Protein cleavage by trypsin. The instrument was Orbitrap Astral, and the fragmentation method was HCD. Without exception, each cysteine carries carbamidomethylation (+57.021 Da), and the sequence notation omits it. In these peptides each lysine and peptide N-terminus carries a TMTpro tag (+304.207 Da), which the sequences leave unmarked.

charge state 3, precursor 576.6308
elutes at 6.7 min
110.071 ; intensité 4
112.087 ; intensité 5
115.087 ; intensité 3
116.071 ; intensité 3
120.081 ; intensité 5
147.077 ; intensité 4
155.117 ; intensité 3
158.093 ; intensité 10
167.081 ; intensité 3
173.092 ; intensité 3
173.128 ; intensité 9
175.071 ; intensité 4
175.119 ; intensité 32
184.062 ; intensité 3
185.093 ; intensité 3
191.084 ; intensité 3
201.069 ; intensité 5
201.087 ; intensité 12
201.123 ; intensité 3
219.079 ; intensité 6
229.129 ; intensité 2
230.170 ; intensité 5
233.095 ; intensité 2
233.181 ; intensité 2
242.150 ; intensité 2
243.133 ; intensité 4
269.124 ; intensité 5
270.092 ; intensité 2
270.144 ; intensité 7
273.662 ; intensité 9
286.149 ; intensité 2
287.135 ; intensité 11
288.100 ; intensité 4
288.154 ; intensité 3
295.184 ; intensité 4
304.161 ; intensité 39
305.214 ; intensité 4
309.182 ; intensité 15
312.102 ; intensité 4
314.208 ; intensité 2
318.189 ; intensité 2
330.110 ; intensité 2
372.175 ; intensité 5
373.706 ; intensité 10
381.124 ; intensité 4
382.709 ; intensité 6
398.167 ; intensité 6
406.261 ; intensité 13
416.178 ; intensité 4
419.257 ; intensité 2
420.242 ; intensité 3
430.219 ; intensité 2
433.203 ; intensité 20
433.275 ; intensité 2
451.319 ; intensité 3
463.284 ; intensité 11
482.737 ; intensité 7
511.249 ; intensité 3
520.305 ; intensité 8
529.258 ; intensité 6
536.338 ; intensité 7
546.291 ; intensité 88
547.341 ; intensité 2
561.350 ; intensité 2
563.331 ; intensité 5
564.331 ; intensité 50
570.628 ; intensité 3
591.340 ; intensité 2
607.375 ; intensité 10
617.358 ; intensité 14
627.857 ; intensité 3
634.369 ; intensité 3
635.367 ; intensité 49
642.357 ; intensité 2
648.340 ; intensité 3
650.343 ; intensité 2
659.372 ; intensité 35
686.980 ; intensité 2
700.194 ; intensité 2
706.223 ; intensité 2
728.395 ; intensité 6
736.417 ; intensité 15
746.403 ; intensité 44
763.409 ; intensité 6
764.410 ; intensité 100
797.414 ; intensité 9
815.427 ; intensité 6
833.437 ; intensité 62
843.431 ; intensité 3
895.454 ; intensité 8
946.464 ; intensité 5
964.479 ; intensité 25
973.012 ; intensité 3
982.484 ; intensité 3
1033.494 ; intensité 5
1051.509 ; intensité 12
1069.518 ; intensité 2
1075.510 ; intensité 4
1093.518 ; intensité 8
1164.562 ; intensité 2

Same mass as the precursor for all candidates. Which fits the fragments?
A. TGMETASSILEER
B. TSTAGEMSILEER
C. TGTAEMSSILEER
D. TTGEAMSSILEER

Result: C, TGTAEMSSILEER. Matching the b and y ions to the spectrum gives 13 for A, 10 for B, 20 for C and 17 for D.

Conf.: near certain, 99%
Identified fragments: R-NH3 immonium 112.087 | int SS-CO 147.077 | y1-NH3 158.093 | int TA 173.092 | int SI-CO 173.128 | int SS 175.071 | y1 175.119 | int MS-CO 191.084 | int MS-H2O 201.069 | int AE 201.087 | int SI 201.123 | int MS 219.079 | int LE 243.133 | int SSI-H2O 270.144 | y2-H2O 286.149 | y2-NH3 287.135 | int SSI 288.154 | y2 304.161 | whole tag 305.214 | int SIL 314.208 | int LEE 372.175 | y6 2+ 373.706 | b1 406.261 | y3-NH3 416.178 | y3 433.203 | b2 463.284 | y8 2+ 482.737 | y4-NH3 529.258 | a3 536.338 | y4 546.291 | b3 564.331 | p-H2O 3+ 570.628 | a4 607.375 | b4-H2O 617.358 | b4 635.367 | y5 659.372 | y6-H2O 728.395 | a5 736.417 | y6 746.403 | b5 764.410 | y7-H2O 815.427 | y7 833.437 | b6 895.454 | y8-H2O 946.464 | y8 964.479 | b7 982.484 | b8-H2O 1051.509 | b8 1069.518 | y9-H2O 1075.510 | y9 1093.518 | y10 1164.562